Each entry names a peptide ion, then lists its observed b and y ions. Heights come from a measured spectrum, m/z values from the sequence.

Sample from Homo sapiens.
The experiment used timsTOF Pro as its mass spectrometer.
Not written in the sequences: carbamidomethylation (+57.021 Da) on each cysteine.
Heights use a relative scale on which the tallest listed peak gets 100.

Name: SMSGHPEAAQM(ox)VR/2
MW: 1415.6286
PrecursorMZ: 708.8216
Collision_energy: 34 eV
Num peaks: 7
500.192 100 b5
691.356 14 y6
868.362 50 b9
917.451 91 y8
996.420 31 b10
1054.510 28 y9
1143.456 66 b11

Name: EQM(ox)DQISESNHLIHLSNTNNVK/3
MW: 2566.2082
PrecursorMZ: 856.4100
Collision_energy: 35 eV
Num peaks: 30
258.108 42 b2
360.224 33 y3
405.144 46 b3
474.267 56 y4
513.770 100 y9++
520.171 54 b4
575.315 49 y5
626.854 72 y11++
648.229 69 b5
689.358 17 y6
695.383 43 y12++
752.405 53 y13++
761.313 64 b6
771.349 56 b13++
776.390 76 y7
795.921 72 y14++
839.878 44 b14++
860.442 52 y15++
889.474 43 y8
903.958 71 y16++
939.936 37 b16++
960.500 86 y17++
977.388 17 b8
1024.530 50 y18++
1026.533 31 y9
1082.043 56 y19++
1104.503 43 b19++
1139.617 9 y10
1155.561 48 y20++
1211.059 41 b21++

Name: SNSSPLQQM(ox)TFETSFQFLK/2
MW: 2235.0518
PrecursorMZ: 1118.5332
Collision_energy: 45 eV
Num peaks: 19
289.114 48 b3
376.146 74 b4
407.265 100 y3
535.324 81 y4
586.283 88 b6
682.392 29 y5
714.342 74 b7
769.424 87 y6
842.400 71 b8
870.472 71 y7
989.436 48 b9
999.515 30 y8
1146.583 16 y9
1237.552 78 b11
1247.631 35 y10
1366.594 64 b12
1394.666 39 y11
1467.642 13 b13
1522.725 13 y12

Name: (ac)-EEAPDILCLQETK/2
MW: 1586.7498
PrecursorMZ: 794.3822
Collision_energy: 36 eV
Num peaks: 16
248.160 82 y2
301.103 96 b2
372.140 90 b3
377.203 36 y3
469.193 53 b4
505.262 80 y4
584.220 57 b5
618.346 59 y5
697.304 53 b6
778.376 55 y6
810.388 40 b7
891.460 100 y7
1004.544 69 y8
1119.571 51 y9
1216.624 48 y10
1287.661 36 y11

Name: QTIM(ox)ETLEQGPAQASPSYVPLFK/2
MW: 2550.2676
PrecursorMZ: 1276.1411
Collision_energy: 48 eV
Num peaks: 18
407.265 21 y3
490.233 14 b4
504.318 100 y4
603.386 14 y5
619.276 10 b5
720.323 24 b6
833.407 11 b7
950.535 7 y8
962.450 3 b8
1037.567 6 y9
1090.509 6 b9
1108.604 7 y10
1147.530 10 b10
1236.662 7 y11
1244.583 7 b11
1315.620 11 b12
1443.678 7 b13
1461.774 17 y14

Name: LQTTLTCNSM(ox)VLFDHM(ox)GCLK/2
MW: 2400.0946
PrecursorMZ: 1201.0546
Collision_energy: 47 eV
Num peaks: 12
444.245 100 b4
477.249 93 y4
557.329 40 b5
658.377 51 b6
761.343 46 y6
818.408 89 b7
876.370 96 y7
1023.439 61 y8
1136.523 68 y9
1235.591 75 y10
1265.586 46 b11
1378.671 21 b12

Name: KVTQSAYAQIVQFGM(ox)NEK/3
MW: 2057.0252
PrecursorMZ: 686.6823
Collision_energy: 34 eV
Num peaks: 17
390.198 61 y3
425.227 99 b8++
435.195 41 y7++
457.277 41 b4
537.234 65 y4
545.798 88 b10++
594.255 57 y5
615.346 78 b6
722.350 69 y12++
741.324 100 y6
778.409 10 b7
849.446 60 b8
869.382 11 y7
968.451 99 y8
977.505 51 b9
1081.535 75 y9
1090.589 52 b10